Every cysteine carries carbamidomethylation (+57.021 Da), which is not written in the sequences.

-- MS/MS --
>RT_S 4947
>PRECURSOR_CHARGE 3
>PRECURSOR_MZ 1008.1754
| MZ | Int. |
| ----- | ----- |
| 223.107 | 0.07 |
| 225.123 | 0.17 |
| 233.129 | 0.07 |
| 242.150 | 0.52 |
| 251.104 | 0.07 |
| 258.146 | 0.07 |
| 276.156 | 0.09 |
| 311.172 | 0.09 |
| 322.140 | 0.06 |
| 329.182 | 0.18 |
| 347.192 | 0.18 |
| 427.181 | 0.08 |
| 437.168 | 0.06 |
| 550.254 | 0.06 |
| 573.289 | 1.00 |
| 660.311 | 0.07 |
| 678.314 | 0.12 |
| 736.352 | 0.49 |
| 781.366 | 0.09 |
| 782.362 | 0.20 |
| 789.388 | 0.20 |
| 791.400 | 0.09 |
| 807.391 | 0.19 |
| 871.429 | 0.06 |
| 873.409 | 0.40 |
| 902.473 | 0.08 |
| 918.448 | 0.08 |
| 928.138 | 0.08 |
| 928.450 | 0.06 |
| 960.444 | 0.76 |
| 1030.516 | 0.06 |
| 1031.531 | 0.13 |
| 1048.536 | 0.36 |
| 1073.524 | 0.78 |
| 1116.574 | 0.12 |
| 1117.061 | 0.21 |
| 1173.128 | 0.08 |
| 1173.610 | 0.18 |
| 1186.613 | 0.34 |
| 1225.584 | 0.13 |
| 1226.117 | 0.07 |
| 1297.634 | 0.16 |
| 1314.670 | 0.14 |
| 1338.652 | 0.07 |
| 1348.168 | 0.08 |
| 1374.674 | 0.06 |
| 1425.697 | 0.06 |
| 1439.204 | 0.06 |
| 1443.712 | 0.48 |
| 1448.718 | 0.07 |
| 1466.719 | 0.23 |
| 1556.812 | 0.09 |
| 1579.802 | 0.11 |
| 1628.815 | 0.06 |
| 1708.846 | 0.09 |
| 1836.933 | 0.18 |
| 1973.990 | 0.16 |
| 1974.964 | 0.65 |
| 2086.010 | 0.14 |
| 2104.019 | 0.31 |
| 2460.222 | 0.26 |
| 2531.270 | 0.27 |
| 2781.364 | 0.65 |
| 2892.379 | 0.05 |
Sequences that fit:
  LQSYADLKEPYSAIEQILSHYPEAEK | near certain, 99%
Modifications: none; Calculated mass: 3021.4971 Da; Precursor error: +2.4 ppm; Intensity explained: 80%; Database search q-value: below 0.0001; Residues the ladder does not order: L1-Q2, P10-A13, P22-E23, E25-K26
What each peak is:
| m/z | ion |
|---|---|
| 276.156 | y2 |
| 347.192 | y3 |
| 573.289 | y5 |
| 736.352 | y6 |
| 873.409 | y7 |
| 960.444 | y8 |
| 1073.524 | y9 |
| 1186.613 | y10 |
| 1314.670 | y11 |
| 1443.712 | y12 |
| 1556.812 | y13 |
| 1974.964 | y17 |
| 2104.019 | y18 |
| 1116.574 | y19^2 |
| 2460.222 | y21 |
| 2531.270 | y22 |
| 2781.364 | y24 |
| 242.150 | b2 |
| 329.182 | b3 |
| 678.314 | b6 |
| 791.400 | b7 |
| 1048.536 | b9 |
| 1466.719 | b13 |
| 1579.802 | b14 |
| 1708.846 | b15 |
| 1338.652 | b23^2 |
| 258.146 | y2-H2O |
| 1297.634 | y11-NH3 |
| 1425.697 | y12-H2O |
| 2086.010 | y18-H2O |
| 2892.379 | y25-NH3 |
| 225.123 | b2-NH3 |
| 311.172 | b3-H2O |
| 660.311 | b6-H2O |
| 902.473 | b8-NH3 |
| 1030.516 | b9-H2O |
| 1448.718 | b13-H2O |
| 223.107 | int. SY-CO |
| 251.104 | int. SY |
| 322.140 | int. SYA |
| 427.181 | int. PEAE |
| 437.168 | int. SYAD |

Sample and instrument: Sample origin: Sordaria macrospora. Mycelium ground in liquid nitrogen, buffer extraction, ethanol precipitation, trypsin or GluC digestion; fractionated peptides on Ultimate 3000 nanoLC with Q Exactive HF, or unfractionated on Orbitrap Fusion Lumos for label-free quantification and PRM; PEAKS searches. Protease for the digest: trypsin.